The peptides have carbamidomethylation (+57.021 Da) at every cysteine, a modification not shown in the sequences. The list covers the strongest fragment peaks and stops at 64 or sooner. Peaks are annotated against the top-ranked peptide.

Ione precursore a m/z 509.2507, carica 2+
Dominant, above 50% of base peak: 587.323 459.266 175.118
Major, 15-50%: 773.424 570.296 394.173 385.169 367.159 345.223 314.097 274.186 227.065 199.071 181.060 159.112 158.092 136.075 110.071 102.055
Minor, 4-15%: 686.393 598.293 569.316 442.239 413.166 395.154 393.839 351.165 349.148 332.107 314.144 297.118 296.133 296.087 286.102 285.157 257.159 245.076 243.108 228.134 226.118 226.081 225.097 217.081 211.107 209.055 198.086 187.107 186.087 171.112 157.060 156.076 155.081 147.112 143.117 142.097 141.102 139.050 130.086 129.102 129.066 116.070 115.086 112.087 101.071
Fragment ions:
101.071  imm. Q
102.055  a1
112.087  imm. R-NH3
143.117  AV-CO internal
158.092  y1-NH3
159.112  SV-CO internal
171.112  AV internal
175.118  y1
186.087  NA internal
187.107  SV internal
217.081  a2
227.065  b2-H2O
228.134  VQ internal
243.108  QN internal
245.076  b2
257.159  y2-NH3
274.186  y2
285.157  NAV internal
314.097  b3-H2O
314.144  QNA internal
332.107  b3
345.223  y3
413.166  b4-H2O
442.239  y4-NH3
459.266  y4
570.296  y5-NH3
587.323  y5
686.393  y6
773.424  y7
Candidate sequences:
* EDSVQNAVR (firm, 99%)
Modified residues: none
Chemical formula: C40H68N14O17
Calculated monoisotopic mass: 1016.4887 Da
Mass error: -1.8 ppm
Intensity explained: 61%
Cleavages seen: 7 of 8
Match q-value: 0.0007
Observed mass: 1016.487 Da
Order not shown by the fragments: E1-D2

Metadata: Biological source: Brugia malayi. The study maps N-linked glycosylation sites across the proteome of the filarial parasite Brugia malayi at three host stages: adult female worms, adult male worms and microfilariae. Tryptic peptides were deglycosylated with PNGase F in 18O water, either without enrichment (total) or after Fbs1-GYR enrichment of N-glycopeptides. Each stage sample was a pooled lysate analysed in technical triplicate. The sample: material: microfilariae; time: microfilariae; treatment: PNGase F deglycosylation in 18O water; extract: total tryptic peptides (no enrichment). Peptides were generated by digestion with trypsin. How were the spectra acquired? On Q Exactive, using HCD.